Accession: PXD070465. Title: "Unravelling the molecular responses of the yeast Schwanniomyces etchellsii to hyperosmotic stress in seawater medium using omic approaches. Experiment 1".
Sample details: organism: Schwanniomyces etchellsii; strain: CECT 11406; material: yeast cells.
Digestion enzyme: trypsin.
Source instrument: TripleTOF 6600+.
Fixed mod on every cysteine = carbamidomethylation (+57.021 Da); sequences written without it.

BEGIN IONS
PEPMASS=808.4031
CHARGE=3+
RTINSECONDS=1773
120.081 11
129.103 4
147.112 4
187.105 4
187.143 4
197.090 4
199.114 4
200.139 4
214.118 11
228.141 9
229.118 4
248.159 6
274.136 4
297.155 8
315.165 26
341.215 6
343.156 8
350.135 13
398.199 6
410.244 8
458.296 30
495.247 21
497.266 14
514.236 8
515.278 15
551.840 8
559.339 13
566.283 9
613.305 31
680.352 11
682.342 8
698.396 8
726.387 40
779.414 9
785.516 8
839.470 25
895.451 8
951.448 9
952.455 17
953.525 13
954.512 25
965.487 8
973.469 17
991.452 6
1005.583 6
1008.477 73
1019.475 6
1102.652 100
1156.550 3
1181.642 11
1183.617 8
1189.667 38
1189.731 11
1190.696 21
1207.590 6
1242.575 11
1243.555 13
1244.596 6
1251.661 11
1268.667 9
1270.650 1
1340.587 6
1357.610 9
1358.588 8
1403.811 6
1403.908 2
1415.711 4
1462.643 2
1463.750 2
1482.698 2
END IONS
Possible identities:
  NRDQVILNLDSFGGDVNAFNSK (near certain, 99%)
PTMs: none | Elemental formula: C104H163N31O36 | Bond coverage: 14 of 21 | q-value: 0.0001 | Residues whose order the peaks leave open: N1-Q4, G14-D15, V16-N17, F19-S21
Identified fragments: 120.081 immonium F | 129.103 y1-H2O | 147.112 y1 | 350.135 int(DSF) | 495.247 y4 | 514.236 b4 | 566.283 y5 | 613.305 b5 | 698.396 a6 | 726.387 b6 | 779.414 y7 | 839.470 b7 | 951.448 y9 | 953.525 b8 | 991.452 y10-NH3 | 1008.477 y10 | 1181.642 b10 | 1242.575 y12 | 1268.667 b11 | 1340.587 y13-NH3 | 1357.610 y13 | 1415.711 b12
Looks chimeric with: VNTLSPGYILTPLTK (2+), giving 214.118 b2 | 248.159 y2 | 315.165 b3 | 458.296 y4 | 785.516 y7 | 1102.652 y10 | 1403.811 y13